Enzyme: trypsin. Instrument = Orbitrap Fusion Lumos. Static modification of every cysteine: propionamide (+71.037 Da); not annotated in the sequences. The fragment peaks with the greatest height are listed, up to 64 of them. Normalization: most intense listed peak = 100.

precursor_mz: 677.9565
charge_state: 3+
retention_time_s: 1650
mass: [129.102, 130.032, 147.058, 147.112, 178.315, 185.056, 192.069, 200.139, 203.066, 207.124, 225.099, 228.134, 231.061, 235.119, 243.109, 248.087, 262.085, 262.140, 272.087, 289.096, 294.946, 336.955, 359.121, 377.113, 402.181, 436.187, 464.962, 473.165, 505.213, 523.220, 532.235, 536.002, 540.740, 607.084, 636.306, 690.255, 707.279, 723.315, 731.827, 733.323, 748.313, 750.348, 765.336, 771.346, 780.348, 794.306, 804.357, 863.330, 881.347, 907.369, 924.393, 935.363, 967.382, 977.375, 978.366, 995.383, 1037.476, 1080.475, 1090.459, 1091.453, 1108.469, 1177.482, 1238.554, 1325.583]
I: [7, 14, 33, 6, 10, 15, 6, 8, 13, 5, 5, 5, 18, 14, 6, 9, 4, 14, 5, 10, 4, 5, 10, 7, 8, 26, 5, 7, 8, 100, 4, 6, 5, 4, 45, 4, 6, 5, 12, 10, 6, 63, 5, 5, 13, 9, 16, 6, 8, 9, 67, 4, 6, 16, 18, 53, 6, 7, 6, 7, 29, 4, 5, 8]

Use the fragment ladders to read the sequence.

Precursor m/z 677.9565, charge 3+, neutral mass 2030.848 Da.

From the C-terminus, the y series, with water plus one proton (19.018) as its origin:
y1 147.112: +128.094 = K
y2 262.140: +115.028 = D
y3 436.187: +174.047 = C(+71.04)
y4 523.220: +87.033 = S
y5 636.306: +113.086 = L/I
y6 750.348: +114.042 = N
y7 924.393: +174.045 = C(+71.04)
y8 1037.476: +113.083 = L/I
y10 1238.554: +201.078 = a mass that would fit N + S
y11 1325.583: +87.029 = S
Gap between the last y ion and the whole peptide (MH+): 706.27 = residues not identified by this step

b ions read from the N-terminal end; the starting point is a proton (1.007):
b2 231.061: +230.054 = possibly D + D
b3 359.121: +128.060 = Q
b4 473.165: +114.044 = N
b6 707.279: +234.114 = a mass that would fit A + Y, or F + S, or H + P
b7 794.306: +87.027 = S
b8 881.347: +87.041 = S
b9 995.383: +114.036 = N
b10 1108.469: +113.086 = L/I

These singly charged ions give only part of the sequence: (230.054 Da)QN(234.114 Da)SSNLCNLSCDK. L stands for leucine or isoleucine, which have the same mass.

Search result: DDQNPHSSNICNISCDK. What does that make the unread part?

Gap 230.054 -> DD (230.054)
Gap 234.114 -> PH (234.112)
The whole peptide comes to 2030.842 Da, against 2030.848 measured.

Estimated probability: 99%
Peak identities:
y1: 147.11
y2: 262.14
y3: 436.19
y4: 523.22
y5: 636.31
y6: 750.35
y7: 924.39
y8: 1037.48
y10: 1238.55
y11: 1325.58
y12^2: 731.83
y13^2: 780.35
b2: 231.06
b3: 359.12
b4: 473.17
b6: 707.28
b7: 794.31
b8: 881.35
b9: 995.38
b10: 1108.47
y1-H2O: 129.10
y4-H2O: 505.21
y6-NH3: 733.32
y7-NH3: 907.37
y12-NH3^2: 723.32
y13-H2O^2: 771.35
b6-NH3: 690.26
b8-H2O: 863.33
b9-H2O: 977.38
b9-NH3: 978.37
b10-H2O: 1090.46
b10-NH3: 1091.45
a2: 203.07
a10: 1080.48
int(NI-CO): 200.14
int(PH-CO): 207.12
int(HS): 225.10
int(NI): 228.13
int(PH): 235.12
int(QN): 243.11
int(SC): 262.09
int(CN): 289.10
int(SCD): 377.11
int(NIC): 402.18